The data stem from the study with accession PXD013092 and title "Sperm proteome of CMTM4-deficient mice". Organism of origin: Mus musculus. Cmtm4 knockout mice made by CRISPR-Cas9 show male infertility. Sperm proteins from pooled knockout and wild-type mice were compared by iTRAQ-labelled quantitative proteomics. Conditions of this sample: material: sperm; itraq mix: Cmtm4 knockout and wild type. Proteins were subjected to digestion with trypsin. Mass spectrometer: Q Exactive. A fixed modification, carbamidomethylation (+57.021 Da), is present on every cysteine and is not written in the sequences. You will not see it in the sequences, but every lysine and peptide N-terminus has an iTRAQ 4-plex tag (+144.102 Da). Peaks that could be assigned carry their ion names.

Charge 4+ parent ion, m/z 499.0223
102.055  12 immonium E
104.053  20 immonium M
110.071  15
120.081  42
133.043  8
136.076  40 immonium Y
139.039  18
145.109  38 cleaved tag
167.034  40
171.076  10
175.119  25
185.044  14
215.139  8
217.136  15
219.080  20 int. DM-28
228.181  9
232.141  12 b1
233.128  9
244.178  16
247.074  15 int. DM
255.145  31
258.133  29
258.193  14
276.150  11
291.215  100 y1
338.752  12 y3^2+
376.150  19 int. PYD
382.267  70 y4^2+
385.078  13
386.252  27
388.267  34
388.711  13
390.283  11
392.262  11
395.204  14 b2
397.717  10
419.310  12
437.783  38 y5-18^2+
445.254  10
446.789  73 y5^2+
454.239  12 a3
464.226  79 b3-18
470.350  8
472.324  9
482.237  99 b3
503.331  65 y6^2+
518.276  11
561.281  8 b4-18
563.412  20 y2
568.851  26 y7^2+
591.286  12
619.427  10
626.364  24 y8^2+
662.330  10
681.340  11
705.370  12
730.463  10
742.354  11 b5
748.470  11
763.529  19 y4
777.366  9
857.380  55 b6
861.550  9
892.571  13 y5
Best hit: SYSPYDMLESIKK
Confidence: 0.99
Also possible: n/a
Modified residues: only the fixed ones
Precursor error: -0.1 ppm
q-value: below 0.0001